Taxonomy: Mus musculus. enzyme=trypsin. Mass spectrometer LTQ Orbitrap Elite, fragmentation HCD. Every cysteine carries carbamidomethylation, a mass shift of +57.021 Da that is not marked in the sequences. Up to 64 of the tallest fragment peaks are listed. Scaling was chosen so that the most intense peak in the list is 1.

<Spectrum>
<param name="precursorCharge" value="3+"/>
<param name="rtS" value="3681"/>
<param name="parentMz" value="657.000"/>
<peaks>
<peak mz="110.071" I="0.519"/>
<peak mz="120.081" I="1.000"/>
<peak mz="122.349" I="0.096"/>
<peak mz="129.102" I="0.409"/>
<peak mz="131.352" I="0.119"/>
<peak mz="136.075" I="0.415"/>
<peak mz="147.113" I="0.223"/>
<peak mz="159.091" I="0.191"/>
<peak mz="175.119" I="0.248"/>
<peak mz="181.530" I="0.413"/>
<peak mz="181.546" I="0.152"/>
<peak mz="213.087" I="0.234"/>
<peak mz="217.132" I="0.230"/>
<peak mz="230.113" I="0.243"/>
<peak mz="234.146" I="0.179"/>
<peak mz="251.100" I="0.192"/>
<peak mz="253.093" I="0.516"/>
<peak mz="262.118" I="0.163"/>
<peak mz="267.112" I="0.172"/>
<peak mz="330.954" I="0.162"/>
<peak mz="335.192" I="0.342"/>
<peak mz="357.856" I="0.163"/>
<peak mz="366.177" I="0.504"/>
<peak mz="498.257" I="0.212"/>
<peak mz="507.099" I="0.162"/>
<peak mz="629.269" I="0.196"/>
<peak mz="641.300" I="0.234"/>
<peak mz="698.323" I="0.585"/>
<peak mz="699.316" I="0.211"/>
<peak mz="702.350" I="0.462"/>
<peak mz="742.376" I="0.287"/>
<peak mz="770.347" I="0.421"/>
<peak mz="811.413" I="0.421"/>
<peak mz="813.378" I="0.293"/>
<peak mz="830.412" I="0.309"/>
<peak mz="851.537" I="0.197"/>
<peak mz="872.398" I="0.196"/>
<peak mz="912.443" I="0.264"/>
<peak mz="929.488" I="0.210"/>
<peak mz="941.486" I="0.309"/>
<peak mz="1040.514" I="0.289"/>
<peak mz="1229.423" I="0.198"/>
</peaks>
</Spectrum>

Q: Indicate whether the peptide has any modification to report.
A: No, there is none to report.

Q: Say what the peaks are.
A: 147.113 y1+ | 234.146 y2+ | 335.192 y3+ | 498.257 y4+ | 702.350 y6+ | 830.412 y7+ | 929.488 y8+ | 253.093 b2+ | 366.177 b3+ | 641.300 b5+ | 698.323 b6+ | 811.413 b7+ | 912.443 b8+ | 1040.514 b9+ | 129.102 y1-H2O+ | 813.378 y7-NH3+ | 230.113 internal-TQ | 110.071 H immonium | 120.081 F immonium | 136.075 Y immonium

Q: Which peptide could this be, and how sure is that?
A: DHIFQGLTQVQGFYTSK
Match probability: 99%
Not ruled out: none close